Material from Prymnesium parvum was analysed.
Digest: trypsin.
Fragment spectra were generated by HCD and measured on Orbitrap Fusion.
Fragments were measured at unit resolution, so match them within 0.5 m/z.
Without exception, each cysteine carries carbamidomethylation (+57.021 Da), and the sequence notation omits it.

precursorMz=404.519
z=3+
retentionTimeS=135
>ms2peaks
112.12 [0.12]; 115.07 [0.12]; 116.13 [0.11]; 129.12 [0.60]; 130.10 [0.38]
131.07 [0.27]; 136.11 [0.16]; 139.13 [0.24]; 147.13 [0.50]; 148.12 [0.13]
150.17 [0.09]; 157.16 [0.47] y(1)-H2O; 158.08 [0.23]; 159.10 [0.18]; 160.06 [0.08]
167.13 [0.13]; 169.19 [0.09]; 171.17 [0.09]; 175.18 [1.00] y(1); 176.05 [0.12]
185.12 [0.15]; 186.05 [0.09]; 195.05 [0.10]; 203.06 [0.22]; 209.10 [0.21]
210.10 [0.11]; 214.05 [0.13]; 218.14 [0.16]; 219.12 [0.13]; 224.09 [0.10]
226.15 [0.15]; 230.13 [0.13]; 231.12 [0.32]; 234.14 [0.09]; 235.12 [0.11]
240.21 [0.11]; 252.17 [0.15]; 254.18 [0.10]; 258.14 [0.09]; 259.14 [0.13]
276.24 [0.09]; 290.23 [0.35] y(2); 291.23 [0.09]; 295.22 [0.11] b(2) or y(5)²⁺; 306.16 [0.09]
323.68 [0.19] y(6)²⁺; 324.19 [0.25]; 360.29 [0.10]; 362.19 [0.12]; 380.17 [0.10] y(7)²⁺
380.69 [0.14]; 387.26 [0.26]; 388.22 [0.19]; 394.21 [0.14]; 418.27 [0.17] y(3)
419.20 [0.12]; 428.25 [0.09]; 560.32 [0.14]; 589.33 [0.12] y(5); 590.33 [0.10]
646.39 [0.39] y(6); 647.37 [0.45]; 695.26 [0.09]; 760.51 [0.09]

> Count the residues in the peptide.
It has 11 residues.

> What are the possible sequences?
M[+15.9949]M[+15.9949]SALGGNKDR, probability 98%

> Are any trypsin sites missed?
n = 1; after K9.

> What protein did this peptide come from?
Uncharacterized protein (AB1Y20_008974, A0AB34K2I1), residues 152 to 162.